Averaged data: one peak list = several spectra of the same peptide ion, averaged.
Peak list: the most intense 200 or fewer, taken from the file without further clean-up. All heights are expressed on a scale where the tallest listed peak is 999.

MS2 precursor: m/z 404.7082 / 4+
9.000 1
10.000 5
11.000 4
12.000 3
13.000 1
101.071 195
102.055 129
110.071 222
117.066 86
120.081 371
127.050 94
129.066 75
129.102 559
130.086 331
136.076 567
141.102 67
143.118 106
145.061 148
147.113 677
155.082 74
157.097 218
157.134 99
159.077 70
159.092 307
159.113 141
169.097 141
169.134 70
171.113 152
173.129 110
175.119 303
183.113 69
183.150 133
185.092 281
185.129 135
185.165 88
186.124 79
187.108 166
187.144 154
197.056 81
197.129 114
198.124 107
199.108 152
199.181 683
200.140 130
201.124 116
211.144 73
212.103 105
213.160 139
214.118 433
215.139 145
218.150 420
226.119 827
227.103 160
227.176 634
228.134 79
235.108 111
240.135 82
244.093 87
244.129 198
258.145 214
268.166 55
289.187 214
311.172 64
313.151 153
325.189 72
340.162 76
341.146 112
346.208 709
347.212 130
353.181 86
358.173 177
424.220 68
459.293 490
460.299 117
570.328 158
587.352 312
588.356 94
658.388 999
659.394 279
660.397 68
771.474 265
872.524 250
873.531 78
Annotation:
* 101.071 = imm. Q
* 102.055 = imm. E
* 117.066 = a2
* 127.050 = b2-H2O
* 129.066 = internal GA
* 129.102 = y1-H2O
* 130.086 = y1-NH3
* 143.118 = internal LG-CO
* 145.061 = b2
* 147.113 = y1
* 157.134 = internal LA-CO
* 159.113 = internal SV-CO
* 169.097 = internal SV-H2O
* 171.113 = internal LG
* 185.129 = internal LA
* 186.124 = internal VN-CO
* 187.108 = internal SV
* 187.144 = internal TL-CO
* 197.129 = internal TL-H2O
* 199.108 = internal PE-CO
* 200.140 = y2-H2O
* 201.124 = y2-NH3
* 212.103 = internal NP
* 214.118 = internal VN
* 215.139 = internal TL
* 218.150 = y2
* 226.119 = b3-H2O
* 227.103 = internal PE
* 244.129 = b3
* 289.187 = y3
* 311.172 = internal VNP
* 340.162 = b4-H2O
* 341.146 = b4-NH3
* 346.208 = y4
* 347.212 = y4 13C
* 358.173 = b4
* 459.293 = y5
* 460.299 = y5 13C
* 570.328 = y6-NH3
* 587.352 = y6
* 588.356 = y6 13C
* 658.388 = y7
* 659.394 = y7 13C
* 660.397 = y7 13C2
* 771.474 = y8
* 872.524 = y9
* 873.531 = y9 13C
Sequences that fit:
1. GSVNPEC[+57.0215]TLAQLGAAK, firm, 99%
Elemental formula: C67H114N20O24S | Monoisotopic mass: 1614.8036 Da | Share of listed intensity explained: 66% | Bonds covered: 12 of 15 | From protein: Isocitrate lyase (aceA, P0A9G6) | Protein positions: 37-52

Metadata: Species: Escherichia coli. Fragmentation was carried out by HCD.